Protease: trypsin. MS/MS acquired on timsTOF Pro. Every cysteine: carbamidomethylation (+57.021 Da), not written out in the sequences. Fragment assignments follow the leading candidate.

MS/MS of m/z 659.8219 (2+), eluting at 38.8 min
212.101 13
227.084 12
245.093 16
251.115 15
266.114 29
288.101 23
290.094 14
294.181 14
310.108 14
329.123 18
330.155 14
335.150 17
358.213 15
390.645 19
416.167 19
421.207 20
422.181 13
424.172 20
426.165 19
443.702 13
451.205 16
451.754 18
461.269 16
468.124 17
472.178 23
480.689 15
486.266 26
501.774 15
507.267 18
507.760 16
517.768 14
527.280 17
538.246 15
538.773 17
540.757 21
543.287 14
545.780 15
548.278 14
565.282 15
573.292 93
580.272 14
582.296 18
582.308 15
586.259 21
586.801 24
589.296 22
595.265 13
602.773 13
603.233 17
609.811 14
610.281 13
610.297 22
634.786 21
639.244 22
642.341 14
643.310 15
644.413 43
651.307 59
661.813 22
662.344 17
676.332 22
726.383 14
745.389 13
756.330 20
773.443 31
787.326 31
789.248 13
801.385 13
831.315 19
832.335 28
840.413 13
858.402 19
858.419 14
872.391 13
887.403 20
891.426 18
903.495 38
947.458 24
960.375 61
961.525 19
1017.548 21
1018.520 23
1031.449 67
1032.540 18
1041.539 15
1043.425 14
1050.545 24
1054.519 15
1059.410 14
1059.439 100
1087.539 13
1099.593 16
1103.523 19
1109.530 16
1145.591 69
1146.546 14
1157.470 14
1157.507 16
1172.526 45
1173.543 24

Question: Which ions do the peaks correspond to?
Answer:
y5: 644.413
y6: 773.443
y7++: 451.754
y9: 1145.591
y9++: 573.292
b2: 288.101
b6: 831.315
b6++: 416.167
b7: 960.375
b7++: 480.689
b8: 1059.439
b9: 1172.526
y8-H2O++: 507.267
y8-NH3++: 507.760
b7-NH3++: 472.178
a8: 1031.449
parent-NH3++: 651.307

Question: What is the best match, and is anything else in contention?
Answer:
- (+42.01)-MNEEEREVLK | firm

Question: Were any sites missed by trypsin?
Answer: The missed-cleavage count is 1, with no cut after R6.

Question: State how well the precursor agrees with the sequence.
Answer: The error is +4.4 ppm, given a calculated m/z of 659.8190.